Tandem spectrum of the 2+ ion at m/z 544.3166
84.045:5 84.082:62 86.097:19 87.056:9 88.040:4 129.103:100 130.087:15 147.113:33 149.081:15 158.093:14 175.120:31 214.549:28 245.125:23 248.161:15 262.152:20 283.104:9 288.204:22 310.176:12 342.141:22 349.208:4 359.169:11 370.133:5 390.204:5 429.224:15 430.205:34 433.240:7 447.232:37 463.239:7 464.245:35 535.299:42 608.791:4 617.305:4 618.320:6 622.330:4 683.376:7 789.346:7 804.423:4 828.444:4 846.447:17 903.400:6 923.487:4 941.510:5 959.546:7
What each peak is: 84.045 is imm(Q-NH3), 84.082 is imm(K-NH3), 86.097 is imm(L/I), 129.103 is y(1)-H2O, 130.087 is y(1)-NH3, 147.113 is y(1), 433.240 is y(4), 683.376 is y(6), 828.444 is y(7)-H2O, 846.447 is y(7), 941.510 is b(8), 959.546 is y(8)
Rank 1: KIYIHGTQK
Estimated confidence: 98%
PTMs: none; Molecular formula: C50H82N14O13; Calculated monoisotopic mass: 1086.6186 Da; Mass error: +0.1 ppm; Intensity explained: 38%; Backbone bonds with an ion: 5 of 8; Protein's organism: Plasmodium falciparum; Neutral mass: 1086.619 Da; Order not fixed by the main ion series: I4-H5, G6-Q8

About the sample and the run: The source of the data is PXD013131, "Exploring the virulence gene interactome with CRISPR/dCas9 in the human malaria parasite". The sample derives from Plasmodium falciparum 3D7. Sample conditions: strain: 3D7. Protein digestion was performed with trypsin. For these measurements the instrument was Q Exactive HF-X and fragmentation was done by HCD.